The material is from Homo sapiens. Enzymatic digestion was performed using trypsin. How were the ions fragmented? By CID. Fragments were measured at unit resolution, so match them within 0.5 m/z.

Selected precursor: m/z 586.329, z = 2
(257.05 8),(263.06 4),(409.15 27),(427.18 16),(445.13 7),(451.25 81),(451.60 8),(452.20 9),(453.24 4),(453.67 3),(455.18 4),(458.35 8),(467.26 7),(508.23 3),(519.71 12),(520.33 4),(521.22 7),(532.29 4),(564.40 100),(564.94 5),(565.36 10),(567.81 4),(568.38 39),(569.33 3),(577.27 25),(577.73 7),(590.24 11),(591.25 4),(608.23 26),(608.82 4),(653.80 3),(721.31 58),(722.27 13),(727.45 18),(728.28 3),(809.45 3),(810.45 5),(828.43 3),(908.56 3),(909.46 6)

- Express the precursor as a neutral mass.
  1170.643 Da, the result of (m/z minus 1.00728) times 2.

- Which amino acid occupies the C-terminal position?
  K (lysine).

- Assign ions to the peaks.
  451.25 -> y1; 564.40 -> y2; 727.45 -> y3; 828.43 -> y4; 445.13 -> b4; 608.23 -> b5; 721.31 -> b6; 810.45 -> y4-H2O; 427.18 -> b4-H2O; 590.24 -> b5-H2O; 577.27 -> precursor-H2O^2; 591.25 -> b5-H2O 13C; 722.27 -> b6 13C; 728.28 -> y3 13C

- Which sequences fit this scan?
  LDDTYIK[+304.2071]
Match confidence: fairly high

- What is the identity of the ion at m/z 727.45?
  m/z: 727.45 | Ion: y3 | Description: the last 3 residues (YIK), charge 1+

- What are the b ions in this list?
  b4, b5 and b6.

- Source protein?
  DnaJ homolog subfamily C member 7 (DNAJC7, Q99615), residues 323 to 329.